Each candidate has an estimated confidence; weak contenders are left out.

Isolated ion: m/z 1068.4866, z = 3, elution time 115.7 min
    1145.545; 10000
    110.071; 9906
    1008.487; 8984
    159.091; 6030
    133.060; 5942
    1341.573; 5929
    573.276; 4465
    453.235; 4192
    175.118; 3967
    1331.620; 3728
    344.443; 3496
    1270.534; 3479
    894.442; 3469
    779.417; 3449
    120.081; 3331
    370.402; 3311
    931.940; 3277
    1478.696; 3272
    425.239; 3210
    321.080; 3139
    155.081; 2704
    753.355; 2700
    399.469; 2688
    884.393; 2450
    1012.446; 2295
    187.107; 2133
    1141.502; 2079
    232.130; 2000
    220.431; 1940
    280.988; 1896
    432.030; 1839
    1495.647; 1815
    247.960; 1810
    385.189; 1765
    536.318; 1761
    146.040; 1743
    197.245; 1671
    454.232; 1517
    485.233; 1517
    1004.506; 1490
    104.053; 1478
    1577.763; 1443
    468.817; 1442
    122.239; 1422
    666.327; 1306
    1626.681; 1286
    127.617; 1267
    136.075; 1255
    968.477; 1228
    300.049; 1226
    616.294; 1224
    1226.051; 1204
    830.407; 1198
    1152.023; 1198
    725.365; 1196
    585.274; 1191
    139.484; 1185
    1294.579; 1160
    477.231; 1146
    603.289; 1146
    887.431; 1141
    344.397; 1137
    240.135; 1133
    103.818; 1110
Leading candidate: [Gln->pyro-Glu]-QLDLYHMQEEAPGMVFWHNDGWTIFR
P(correct): 99%
Other contenders: none
PTMs: cyclisation to pyroglutamate on the N-terminus | Calculated monoisotopic mass: 3202.4429 Da | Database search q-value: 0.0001 | From protein: Threonine--tRNA ligase (thrS, Q8XE27) | Position in protein: 250-275 | Measured neutral mass: 3202.438 Da
Marked peaks: immonium M 104.053, immonium H 110.071, immonium F 120.081, immonium Y 136.075, int. PG 155.081, immonium W 159.091, y1+ 175.118, int. PGMV 385.189, a4+ 425.239, b4+ 453.235, y4+ 536.318, y9++ 573.276, b5+ 616.294, b6+ 753.355, y6+ 779.417, b7+ 884.393, y7+ 894.442, y15++ 931.940, y8+ 1008.487, b8+ 1012.446, b9+ 1141.502, y9+ 1145.545, y19-NH3++ 1152.023, y20++ 1226.051, b10+ 1270.534, y21++ 1294.579, y10+ 1331.620, b11+ 1341.573, y11+ 1478.696, b13+ 1495.647, y12+ 1577.763, b14+ 1626.681

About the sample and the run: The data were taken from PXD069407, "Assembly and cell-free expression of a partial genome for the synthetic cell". The digest was prepared with trypsin. Instrument: Q Exactive.